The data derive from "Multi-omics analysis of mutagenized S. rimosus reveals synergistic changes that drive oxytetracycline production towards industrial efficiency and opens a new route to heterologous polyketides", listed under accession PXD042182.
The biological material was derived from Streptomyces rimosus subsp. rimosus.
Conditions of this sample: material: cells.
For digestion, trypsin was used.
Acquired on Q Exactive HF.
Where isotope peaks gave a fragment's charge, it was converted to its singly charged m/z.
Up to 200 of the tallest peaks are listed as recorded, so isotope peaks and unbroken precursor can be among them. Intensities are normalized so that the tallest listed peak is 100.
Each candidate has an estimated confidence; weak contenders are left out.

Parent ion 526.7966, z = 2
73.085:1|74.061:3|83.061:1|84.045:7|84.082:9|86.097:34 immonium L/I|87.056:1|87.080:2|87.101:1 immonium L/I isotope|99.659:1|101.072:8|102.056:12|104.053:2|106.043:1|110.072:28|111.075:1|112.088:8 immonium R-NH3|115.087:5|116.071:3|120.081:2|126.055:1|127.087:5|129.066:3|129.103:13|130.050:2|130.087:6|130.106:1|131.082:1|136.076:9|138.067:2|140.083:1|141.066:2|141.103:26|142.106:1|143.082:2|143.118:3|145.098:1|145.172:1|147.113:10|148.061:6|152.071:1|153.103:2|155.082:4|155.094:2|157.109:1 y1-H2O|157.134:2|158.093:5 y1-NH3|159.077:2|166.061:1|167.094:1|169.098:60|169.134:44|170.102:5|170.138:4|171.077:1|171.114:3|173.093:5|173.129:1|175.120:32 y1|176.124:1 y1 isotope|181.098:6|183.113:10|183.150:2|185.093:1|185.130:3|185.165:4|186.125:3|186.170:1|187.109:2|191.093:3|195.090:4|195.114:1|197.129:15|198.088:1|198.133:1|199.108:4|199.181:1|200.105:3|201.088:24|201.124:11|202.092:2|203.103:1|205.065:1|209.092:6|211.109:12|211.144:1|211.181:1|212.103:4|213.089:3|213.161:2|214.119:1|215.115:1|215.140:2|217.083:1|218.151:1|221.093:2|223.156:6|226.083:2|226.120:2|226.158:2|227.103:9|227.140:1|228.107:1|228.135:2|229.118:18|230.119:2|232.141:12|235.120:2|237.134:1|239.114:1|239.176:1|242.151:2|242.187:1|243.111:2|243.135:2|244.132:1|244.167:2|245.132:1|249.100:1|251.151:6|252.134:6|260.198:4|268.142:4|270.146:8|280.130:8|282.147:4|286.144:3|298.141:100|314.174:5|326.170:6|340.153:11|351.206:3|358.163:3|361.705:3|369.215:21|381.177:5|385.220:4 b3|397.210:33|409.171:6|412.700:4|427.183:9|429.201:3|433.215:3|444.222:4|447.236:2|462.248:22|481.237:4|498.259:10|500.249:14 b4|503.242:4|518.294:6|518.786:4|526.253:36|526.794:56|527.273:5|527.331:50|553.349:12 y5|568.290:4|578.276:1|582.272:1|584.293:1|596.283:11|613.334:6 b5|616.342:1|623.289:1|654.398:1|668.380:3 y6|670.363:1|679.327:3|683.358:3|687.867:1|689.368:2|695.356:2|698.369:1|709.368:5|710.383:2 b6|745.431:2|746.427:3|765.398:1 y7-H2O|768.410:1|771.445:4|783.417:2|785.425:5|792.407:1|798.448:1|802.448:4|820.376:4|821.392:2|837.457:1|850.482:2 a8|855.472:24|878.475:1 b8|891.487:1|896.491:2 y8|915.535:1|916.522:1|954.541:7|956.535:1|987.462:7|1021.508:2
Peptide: RLDDLPPAR
Confidence: 0.90
Modifications: none; Calculated mass: 1051.5774 Da; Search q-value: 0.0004; Protein: Zeta-carotene-forming phytoene desaturase (carA2, A0ABY3YWC2); Position in protein: 243-251; Species: Streptomyces rimosus; Residues whose order the peaks leave open: L2-D3, P7-A8